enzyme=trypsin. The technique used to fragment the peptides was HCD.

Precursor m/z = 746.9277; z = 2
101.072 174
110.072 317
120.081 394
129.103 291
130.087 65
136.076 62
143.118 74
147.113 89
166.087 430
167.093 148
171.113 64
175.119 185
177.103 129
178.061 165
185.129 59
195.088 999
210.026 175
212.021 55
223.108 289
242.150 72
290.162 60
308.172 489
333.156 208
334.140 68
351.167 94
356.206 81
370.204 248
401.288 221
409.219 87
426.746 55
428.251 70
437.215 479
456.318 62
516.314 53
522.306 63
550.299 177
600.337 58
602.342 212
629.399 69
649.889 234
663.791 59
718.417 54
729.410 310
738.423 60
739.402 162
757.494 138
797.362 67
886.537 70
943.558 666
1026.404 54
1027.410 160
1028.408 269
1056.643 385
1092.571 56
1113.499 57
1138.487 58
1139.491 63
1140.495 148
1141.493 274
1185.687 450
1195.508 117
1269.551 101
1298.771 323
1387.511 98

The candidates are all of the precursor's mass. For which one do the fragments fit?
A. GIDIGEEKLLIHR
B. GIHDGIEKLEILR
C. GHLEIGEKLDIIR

Option C: GHLEIGEKLDIIR. Count of matched b and y ions: 3 for A, 7 for B and 17 for C.

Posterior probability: 0.99
Peak labels: 110.072 is imm(H); 143.118 is int. IG-CO; 167.093 is a(2); 171.113 is int. IG; 175.119 is y(1); 195.088 is b(2); 290.162 is b(3)-H2O; 308.172 is b(3); 401.288 is y(3); 409.219 is a(4); 428.251 is int. IGEK; 437.215 is b(4); 516.314 is y(4); 522.306 is a(5); 550.299 is b(5); 629.399 is y(5); 649.889 is y(11)²⁺; 718.417 is y(12)²⁺; 738.423 is precursor-NH3²⁺; 757.494 is y(6); 886.537 is y(7); 943.558 is y(8); 1056.643 is y(9); 1092.571 is b(10); 1185.687 is y(10); 1298.771 is y(11)